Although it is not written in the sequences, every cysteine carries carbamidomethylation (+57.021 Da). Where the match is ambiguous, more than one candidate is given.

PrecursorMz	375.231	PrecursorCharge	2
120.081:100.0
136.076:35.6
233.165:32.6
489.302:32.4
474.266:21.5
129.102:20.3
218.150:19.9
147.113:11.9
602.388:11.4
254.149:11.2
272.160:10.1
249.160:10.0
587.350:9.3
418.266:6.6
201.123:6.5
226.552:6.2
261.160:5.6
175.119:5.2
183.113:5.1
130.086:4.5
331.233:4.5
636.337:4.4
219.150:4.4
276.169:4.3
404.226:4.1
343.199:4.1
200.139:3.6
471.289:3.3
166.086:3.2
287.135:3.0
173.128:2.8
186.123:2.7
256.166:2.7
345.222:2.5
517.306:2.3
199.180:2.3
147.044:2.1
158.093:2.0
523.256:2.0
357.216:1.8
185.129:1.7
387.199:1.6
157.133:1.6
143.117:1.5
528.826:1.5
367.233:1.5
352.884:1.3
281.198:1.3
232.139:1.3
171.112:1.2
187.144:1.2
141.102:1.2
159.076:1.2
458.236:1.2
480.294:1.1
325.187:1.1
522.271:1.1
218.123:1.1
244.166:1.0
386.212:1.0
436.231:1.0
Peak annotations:
120.081  imm(F)
129.102  y1-H2O+
130.086  y1-NH3+
147.113  y1+
157.133  internal-LA-CO
159.076  internal-AS
185.129  internal-LA
200.139  y2-H2O+
201.123  y2-NH3+
218.150  y2+
233.165  a2+
254.149  internal-LAS-H2O
261.160  b2+
272.160  internal-LAS
331.233  y3+
343.199  internal-ASIA
418.266  y4+
471.289  y5-H2O+
489.302  y5+
602.388  y6+
Sequence: FLASIAK - firm, 99%
Calculated mass: 748.4483 Da; Explained intensity: 64%; From protein: glycerate 2-kinase (Ferpe_1487, H9UDG3); Residues: 295-301; Protein's organism: Fervidobacterium pennivorans; Observed mass: 748.447 Da

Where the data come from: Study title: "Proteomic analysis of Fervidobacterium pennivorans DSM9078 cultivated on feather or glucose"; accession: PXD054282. The sample was sourced from Fervidobacterium pennivorans DSM 9078. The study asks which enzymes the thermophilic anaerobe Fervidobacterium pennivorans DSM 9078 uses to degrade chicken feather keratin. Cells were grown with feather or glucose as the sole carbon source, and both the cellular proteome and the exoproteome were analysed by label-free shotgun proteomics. Sample details: strain: DSM 9078; genome: CP003260. The protease here was trypsin. Source instrument: Orbitrap Exploris 480.